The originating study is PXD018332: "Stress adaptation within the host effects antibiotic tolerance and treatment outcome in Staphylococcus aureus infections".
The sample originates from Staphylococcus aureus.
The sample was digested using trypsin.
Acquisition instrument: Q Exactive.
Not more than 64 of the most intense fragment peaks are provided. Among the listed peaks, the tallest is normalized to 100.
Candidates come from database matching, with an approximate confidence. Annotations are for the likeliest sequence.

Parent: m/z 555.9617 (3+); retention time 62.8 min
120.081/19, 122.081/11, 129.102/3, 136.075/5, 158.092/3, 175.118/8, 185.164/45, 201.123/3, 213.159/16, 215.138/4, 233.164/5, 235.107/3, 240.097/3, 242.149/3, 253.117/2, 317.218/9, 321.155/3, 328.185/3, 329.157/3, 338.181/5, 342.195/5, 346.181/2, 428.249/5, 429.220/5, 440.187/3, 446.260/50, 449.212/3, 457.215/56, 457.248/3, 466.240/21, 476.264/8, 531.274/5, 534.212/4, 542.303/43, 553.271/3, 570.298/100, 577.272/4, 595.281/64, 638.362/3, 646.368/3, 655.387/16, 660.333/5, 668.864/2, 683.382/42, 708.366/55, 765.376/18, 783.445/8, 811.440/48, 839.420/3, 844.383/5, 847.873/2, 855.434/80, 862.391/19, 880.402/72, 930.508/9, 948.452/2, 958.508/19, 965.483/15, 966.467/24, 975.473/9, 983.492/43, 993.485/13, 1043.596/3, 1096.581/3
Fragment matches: 175.118 y1 +R, 338.181 y2 +Y, 466.240 y3 +Q, 595.281 y4 +E, 708.366 y5 +I, 855.434 y6 +F, 983.492 y7 +Q, 1096.581 y8 +L, 329.157 b3 +RDG, 457.215 b4 +Q, 570.298 b5 +I, 683.382 b6 +L, 342.195 b6++, 811.440 b7 +Q, 958.508 b8 +F, 158.092 y1-NH3, 321.155 y2-NH3, 449.212 y3-NH3, 577.272 y4-H2O, 965.483 y7-H2O, 966.467 y7-NH3, 440.187 b4-NH3, 553.271 b5-NH3, 429.220 a4, 542.303 a5, 655.387 a6, 783.445 a7, 930.508 a8, 242.149 int QI, 120.081 immonium F, 136.075 immonium Y
Proposed sequence: RDGQILQFIEQYR
Certainty: 99%
Calculated mass: 1664.8635 Da
Precursor error: -0.1 ppm
Share of listed intensity explained: 68%
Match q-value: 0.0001
Species: Staphylococcus aureus
Neutral mass: 1664.863 Da
Order not shown by the fragments: R1-G3